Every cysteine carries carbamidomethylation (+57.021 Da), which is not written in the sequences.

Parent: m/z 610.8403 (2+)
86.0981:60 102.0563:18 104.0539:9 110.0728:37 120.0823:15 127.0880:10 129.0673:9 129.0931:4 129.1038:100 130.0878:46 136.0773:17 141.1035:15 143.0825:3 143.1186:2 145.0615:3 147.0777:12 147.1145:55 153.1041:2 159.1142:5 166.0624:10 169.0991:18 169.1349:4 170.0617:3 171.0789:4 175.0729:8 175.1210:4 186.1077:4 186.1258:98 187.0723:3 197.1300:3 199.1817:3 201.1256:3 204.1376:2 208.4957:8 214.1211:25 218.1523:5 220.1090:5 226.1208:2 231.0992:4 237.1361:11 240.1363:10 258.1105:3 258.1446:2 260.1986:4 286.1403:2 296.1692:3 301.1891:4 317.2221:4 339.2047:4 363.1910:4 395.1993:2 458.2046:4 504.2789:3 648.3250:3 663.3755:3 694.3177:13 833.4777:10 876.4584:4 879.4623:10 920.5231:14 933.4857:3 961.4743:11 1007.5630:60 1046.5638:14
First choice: none found
Neutral mass: 1219.666 Da

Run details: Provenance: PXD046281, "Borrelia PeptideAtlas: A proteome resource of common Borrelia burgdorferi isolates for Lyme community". Sample from Borreliella burgdorferi. Conditions of this sample: strain: B31; time: stationary phase; method: Q Exactive.